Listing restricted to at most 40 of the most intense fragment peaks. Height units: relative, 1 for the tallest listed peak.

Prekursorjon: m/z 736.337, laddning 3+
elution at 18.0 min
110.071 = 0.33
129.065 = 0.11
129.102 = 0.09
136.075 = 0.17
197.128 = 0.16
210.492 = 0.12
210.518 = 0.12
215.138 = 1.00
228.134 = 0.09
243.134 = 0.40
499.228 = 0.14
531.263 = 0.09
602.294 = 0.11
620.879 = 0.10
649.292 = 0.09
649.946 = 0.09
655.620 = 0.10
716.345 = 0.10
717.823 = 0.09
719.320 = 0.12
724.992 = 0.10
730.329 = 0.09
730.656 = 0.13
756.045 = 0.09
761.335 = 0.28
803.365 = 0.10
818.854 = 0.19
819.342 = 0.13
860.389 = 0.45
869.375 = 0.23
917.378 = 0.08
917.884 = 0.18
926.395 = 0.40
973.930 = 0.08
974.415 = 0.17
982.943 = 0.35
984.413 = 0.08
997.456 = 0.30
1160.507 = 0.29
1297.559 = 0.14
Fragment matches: y5 531.263; y6 602.294; y7 716.345; y8 803.365; y9 860.389; y10 997.456; y10++ 499.228; y11 1160.507; y12 1297.559; y12++ 649.292; y13++ 717.823; y14++ 761.335; y15++ 818.854; y16++ 869.375; y17++ 926.395; y18++ 982.943; b2 243.134; y17-H2O++ 917.378; y17-NH3++ 917.884; y18-H2O++ 973.930; y18-NH3++ 974.415; a2 215.138; parent-H2O+++ 730.329; parent-NH3+++ 730.656; AG internal 129.065; LN internal 228.134; imm. H 110.071; imm. Y 136.075
Peptide: EILNTDSHHYHGSNAGNQGR
Posterior probability: 99%
Mods: none
Formula: C90H135N33O33
Share of listed intensity explained: 82%
Bonds covered: 14 of 19
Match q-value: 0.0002
Precursor neutral mass: 2205.989 Da
Order taken from the database: E1-I2, G16-R20

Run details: Proteins were cut into peptides with trypsin. The instrument used was Q Exactive HF.